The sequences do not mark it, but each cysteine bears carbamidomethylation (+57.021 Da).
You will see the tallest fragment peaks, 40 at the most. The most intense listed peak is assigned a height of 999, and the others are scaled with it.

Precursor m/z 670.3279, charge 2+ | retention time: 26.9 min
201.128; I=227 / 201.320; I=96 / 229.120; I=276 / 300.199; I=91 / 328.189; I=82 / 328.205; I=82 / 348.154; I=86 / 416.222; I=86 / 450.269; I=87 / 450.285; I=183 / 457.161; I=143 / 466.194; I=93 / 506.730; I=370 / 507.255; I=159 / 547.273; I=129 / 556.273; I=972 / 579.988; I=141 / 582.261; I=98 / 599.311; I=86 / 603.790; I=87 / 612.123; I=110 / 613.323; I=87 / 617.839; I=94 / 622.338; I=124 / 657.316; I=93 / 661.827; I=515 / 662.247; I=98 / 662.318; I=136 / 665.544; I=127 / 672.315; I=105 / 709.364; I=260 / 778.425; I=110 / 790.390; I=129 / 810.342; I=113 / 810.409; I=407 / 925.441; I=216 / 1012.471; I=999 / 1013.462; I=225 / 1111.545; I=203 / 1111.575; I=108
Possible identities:
1) DIVSDTSGDFRK (confidence 0.99)
Mods: none
Molecular formula: C56H90N16O22
Error: -0.2 ppm
Bonds covered: 7 of 11
Protein: Annexin A2 (ANXA2, P04272)
Residues: 158-169
Protein's organism: Bos taurus
Precursor neutral mass: 1338.641 Da
Peak identities:
201.128; I=227 <unassigned> / 201.320; I=96 <unassigned> / 229.120; I=276 <b2> / 300.199; I=91 <unassigned> / 328.189; I=82 <b3> / 328.205; I=82 <unassigned> / 348.154; I=86 <unassigned> / 416.222; I=86 <unassigned> / 450.269; I=87 <unassigned> / 450.285; I=183 <y3> / 457.161; I=143 <unassigned> / 466.194; I=93 <unassigned> / 506.730; I=370 <unassigned> / 507.255; I=159 <unassigned> / 547.273; I=129 <y10-18(2+)> / 556.273; I=972 <y10(2+)> / 579.988; I=141 <unassigned> / 582.261; I=98 <unassigned> / 599.311; I=86 <unassigned> / 603.790; I=87 <unassigned> / 612.123; I=110 <unassigned> / 613.323; I=87 <unassigned> / 617.839; I=94 <unassigned> / 622.338; I=124 <y5> / 657.316; I=93 <unassigned> / 661.827; I=515 <prec-17(2+)> / 662.247; I=98 <unassigned> / 662.318; I=136 <unassigned> / 665.544; I=127 <unassigned> / 672.315; I=105 <unassigned> / 709.364; I=260 <y6> / 778.425; I=110 <unassigned> / 790.390; I=129 <unassigned> / 810.342; I=113 <unassigned> / 810.409; I=407 <y7> / 925.441; I=216 <y8> / 1012.471; I=999 <y9> / 1013.462; I=225 <unassigned> / 1111.545; I=203 <y10> / 1111.575; I=108 <unassigned>

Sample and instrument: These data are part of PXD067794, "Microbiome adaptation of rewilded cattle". Species of origin: Bos taurus. The study examines the gut microbiome of a herd of rewilded cattle foraging on forest plants, grasses and seaweeds, using metagenomics, metaproteomics and plant DNA sequencing. Faecal samples from one collection period were analysed by metaproteomics to see which forages are digested and how microbial functions look. The sample: material: feces; setting: rewilded free-ranging herd, forest and coastal foraging; extract: microbial cell protein, in-gel tryptic digest. The sample was digested using trypsin. Instrument | timsTOF Pro.